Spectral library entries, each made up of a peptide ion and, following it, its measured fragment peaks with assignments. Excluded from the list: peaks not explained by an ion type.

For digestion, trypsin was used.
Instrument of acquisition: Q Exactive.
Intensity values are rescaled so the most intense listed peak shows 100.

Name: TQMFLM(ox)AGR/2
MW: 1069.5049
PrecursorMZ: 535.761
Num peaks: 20
101.071 9 imm Q
104.053 4 imm M
120.081 15 imm F
158.093 5 y1-17
175.119 11 y1
202.119 7 a2
212.103 7 b2-18
215.115 2 y2-17
230.114 65 b2
232.140 5 y2
303.177 8 y3
361.154 3 b3
386.217 14 y4-64
450.215 9 y4
499.300 26 y5-64
563.294 17 y5
646.369 51 y6-64
710.366 10 y6
777.409 100 y7-64
841.410 19 y7
Reliability: 0.99

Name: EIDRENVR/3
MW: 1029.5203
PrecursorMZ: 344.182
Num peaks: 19
102.055 44 a1
112.087 24 imm R-17
158.093 37 y1-17
175.119 100 y1
215.139 13 a2
225.123 9 b2-18
257.160 6 y2-17
274.188 20 y2
328.678 13 y5-17^2+
385.697 9 y6-18^2+
386.192 12 y6-17^2+
388.231 12 y3
400.194 6 internal REN
496.252 19 b4-18
499.261 6 y4-18
515.221 10 internal DREN
517.273 11 y4
673.371 41 y5
788.400 62 y6
Reliability: 0.99

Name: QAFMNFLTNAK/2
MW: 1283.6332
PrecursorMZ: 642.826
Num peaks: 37
101.069 7 a1
120.081 100 imm F
129.103 25 y1-18
130.087 11 y1-17
147.114 16 y1
182.093 19 b2-18
183.077 6 b2-17
187.144 5 internal LT-28
200.104 13 b2
200.140 2 y2-18
201.124 7 y2-17
215.140 8 internal LT
216.098 4 internal TN
218.151 15 y2
233.165 4 internal FL-28
234.124 5 internal NF-28
246.091 10 internal MN
261.160 4 internal FL
262.119 8 internal NF
315.168 6 y3-17
329.159 4 b3-18
330.145 12 b3-17
332.194 17 y3
347.172 8 b3
375.202 9 internal NFL
393.160 12 internal FMN
416.214 5 y4-17
433.242 23 y4
460.206 2 b4-18
546.325 14 y5
574.244 12 b5-18
693.393 5 y6
721.315 9 b6-18
722.300 6 b6-17
790.408 4 y7-17
807.442 13 y7
938.484 2 y8
Reliability: 0.99